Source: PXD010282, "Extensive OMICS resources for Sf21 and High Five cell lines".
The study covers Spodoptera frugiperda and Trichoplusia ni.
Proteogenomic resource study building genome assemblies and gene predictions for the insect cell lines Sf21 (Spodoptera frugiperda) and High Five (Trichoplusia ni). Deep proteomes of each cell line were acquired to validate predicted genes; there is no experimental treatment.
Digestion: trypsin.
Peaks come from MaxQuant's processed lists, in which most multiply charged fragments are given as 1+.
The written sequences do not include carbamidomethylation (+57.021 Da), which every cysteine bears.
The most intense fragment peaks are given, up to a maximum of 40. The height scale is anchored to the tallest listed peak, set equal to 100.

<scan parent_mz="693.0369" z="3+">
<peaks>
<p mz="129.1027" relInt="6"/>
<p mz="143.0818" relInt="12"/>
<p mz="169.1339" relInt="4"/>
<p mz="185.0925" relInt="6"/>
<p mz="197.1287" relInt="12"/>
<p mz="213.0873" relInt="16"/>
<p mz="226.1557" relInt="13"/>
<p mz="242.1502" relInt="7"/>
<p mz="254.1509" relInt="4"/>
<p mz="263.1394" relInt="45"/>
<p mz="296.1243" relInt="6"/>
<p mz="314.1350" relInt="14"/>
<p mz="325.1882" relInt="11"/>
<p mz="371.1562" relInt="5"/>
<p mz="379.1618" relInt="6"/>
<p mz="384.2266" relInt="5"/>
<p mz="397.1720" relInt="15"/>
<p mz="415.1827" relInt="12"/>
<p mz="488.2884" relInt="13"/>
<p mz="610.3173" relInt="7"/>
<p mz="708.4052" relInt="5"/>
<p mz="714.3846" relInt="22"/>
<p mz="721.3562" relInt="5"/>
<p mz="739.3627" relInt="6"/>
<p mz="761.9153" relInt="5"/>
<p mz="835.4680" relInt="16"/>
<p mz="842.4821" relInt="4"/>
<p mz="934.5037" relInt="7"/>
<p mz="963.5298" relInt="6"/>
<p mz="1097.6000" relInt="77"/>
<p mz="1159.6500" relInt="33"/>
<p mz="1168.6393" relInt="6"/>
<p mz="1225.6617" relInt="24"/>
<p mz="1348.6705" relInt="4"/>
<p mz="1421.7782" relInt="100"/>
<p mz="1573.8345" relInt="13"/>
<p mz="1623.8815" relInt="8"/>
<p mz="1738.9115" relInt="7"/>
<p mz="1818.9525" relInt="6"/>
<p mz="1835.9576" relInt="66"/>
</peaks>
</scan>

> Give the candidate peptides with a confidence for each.
AAVPDTTPVGAPSAKPEPKPF [99%]

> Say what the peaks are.
ion	m/z
b2	143.0818
int(VP-28)	169.1339
int(PS)	185.0925
int(VP)	197.1287
int(PD)	213.0873
int(KP)	226.1557
b3	242.1502
int(PVG)	254.1509
y2	263.1394
int(PDT-18)	296.1243
int(PDT)	314.1350
int(PVGA)	325.1882
int(PSAK)	384.2266
int(PDTT)	415.1827
y4	488.2884
int(PSAKPE)	610.3173
y6	714.3846
y15^2	761.9153
y7	842.4821
y10	1097.6000
y11	1168.6393
y12	1225.6617
y14	1421.7782
y16	1623.8815
y17	1738.9115
y18	1835.9576

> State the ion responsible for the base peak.
That peak, m/z 1421.7782, is y14: the last 14 residues (PVGAPSAKPEPKPF), charge 1+.

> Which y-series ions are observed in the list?
y2, y4, y6, y7, y10, y11, y12, y14, y15, y16, y17 and y18.

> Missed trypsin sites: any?
No site was missed.

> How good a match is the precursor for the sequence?
By calculation the m/z is 693.0370, which means an error of -0.1 ppm.